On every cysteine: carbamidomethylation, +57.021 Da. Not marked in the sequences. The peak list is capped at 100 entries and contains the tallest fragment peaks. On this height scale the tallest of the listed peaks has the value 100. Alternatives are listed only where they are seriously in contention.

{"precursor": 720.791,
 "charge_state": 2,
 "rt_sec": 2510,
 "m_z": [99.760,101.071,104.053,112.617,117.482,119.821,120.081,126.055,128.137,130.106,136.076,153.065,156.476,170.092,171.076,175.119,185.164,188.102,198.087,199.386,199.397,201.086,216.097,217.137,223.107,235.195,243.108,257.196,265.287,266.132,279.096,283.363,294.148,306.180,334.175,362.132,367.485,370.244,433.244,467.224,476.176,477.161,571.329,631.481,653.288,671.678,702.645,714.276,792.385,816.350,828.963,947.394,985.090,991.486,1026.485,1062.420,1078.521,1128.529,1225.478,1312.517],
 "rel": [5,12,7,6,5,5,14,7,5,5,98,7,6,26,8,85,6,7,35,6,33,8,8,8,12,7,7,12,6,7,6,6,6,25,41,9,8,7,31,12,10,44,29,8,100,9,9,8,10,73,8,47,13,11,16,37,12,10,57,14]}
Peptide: QSYDMYGEYER
Est. probability: 99%
Explained intensity: 58% | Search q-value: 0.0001 | Organism: Schistosoma mansoni | Observed mass: 1439.567 Da | Order taken from the database: G7-E8, Y9-E10
Ion assignments: 653.288: y5, 136.076: imm Y, 175.119: y1, 816.350: y6, 1225.478: y9, 947.394: y7, 477.161: b4-NH3, 1062.420: y8, 198.087: b2-H2O, 1312.517: y10, 101.071: a1, 467.224: y3, 476.176: b4-H2O, 362.132: b3-NH3, 216.097: b2, 104.053: imm M, 188.102: a2, 279.096: int YD

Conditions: The sample was obtained from Schistosoma mansoni. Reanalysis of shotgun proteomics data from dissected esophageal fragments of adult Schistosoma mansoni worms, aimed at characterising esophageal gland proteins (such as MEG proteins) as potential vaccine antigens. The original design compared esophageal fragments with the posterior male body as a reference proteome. Recorded for this sample: material: esophageal fragment of adult worm; time: adult, 45 days after mouse infection. The digestion used trypsin. Instrument used: Q Exactive HF.